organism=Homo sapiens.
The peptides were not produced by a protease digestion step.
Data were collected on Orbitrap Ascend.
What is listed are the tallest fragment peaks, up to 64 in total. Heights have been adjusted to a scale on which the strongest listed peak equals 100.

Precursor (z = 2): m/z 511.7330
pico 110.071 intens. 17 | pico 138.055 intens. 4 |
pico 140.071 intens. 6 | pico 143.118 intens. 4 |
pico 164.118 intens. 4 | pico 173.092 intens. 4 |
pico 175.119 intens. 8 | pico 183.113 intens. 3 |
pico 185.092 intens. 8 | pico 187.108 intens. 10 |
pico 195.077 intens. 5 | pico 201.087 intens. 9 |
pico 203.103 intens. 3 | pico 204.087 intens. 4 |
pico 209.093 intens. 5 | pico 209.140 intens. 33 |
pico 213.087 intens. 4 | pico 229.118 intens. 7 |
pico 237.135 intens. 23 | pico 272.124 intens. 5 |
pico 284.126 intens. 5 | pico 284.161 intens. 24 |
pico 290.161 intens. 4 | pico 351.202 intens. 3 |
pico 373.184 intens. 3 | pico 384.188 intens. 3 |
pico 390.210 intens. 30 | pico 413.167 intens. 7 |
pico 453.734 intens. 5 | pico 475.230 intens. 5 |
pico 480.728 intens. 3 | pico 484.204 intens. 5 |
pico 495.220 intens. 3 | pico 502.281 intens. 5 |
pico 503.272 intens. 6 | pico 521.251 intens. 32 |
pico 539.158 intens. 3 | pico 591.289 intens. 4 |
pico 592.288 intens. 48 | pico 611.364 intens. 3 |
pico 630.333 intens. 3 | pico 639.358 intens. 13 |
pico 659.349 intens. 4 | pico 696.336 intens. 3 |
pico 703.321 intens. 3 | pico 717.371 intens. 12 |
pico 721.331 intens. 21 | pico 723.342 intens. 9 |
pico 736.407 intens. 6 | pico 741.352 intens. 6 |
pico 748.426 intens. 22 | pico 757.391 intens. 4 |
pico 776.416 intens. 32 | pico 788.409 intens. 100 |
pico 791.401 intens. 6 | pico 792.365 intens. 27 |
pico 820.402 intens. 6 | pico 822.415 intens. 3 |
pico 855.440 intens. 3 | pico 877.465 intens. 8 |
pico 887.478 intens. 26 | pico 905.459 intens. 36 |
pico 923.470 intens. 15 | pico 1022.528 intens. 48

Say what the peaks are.
175.119  y1 +R
390.210  y4 +GSA
521.251  y5 +M
592.288  y6 +A
721.331  y7 +E
792.365  y8 +A
373.184  y4-17
703.321  y7-18
213.087  b2-18
284.126  b3-18
413.167  b4-18
484.204  b5-18
203.103  a2
272.124  AEA internal

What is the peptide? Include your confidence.
ETAEAMGSAR
Est. probability: 99%